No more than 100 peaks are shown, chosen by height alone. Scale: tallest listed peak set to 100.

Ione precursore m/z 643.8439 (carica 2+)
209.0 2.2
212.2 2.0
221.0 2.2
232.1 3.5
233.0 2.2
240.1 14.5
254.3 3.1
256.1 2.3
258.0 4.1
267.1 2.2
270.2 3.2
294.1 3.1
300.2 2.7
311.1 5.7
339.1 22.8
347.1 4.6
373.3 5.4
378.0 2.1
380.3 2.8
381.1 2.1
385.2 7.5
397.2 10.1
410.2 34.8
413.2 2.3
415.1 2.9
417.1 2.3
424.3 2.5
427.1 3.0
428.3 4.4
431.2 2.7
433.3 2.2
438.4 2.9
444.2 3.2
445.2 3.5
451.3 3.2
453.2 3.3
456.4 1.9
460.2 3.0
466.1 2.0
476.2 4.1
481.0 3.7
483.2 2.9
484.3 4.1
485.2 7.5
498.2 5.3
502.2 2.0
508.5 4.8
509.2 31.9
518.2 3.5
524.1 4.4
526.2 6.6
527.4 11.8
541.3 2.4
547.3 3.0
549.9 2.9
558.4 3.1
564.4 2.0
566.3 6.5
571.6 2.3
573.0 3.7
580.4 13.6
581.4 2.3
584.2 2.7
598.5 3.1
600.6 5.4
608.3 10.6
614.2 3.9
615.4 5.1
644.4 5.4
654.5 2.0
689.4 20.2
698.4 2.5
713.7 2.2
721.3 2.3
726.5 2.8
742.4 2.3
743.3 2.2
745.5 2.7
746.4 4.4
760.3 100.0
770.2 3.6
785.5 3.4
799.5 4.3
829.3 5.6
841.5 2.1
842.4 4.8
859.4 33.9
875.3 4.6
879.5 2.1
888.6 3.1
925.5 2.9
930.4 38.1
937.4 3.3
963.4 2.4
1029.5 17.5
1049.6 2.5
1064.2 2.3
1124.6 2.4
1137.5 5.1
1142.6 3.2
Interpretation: EQVAVAYEHLK - 99%
Modified residues: none
Elemental formula: C58H91N15O18
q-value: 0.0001
Precursor neutral mass: 1285.673 Da
Order taken from the database: E1-Q2, H9-K11
Interpreted peaks: 397.2 [y(3)], 526.2 [y(4)], 689.4 [y(5)], 760.3 [y(6)], 859.4 [y(7)], 930.4 [y(8)], 1029.5 [y(9)], 258.0 [b(2)], 527.4 [b(5)], 842.4 [y(7)-NH3], 240.1 [b(2)-H2O], 339.1 [b(3)-H2O], 410.2 [b(4)-H2O], 509.2 [b(5)-H2O or y(4)-NH3]

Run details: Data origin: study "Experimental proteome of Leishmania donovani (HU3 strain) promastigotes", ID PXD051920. Material from Leishmania donovani was analysed. Digestion: trypsin. The data come from LTQ Orbitrap Velos. The fragment scans are low resolution (about ±0.5 m/z).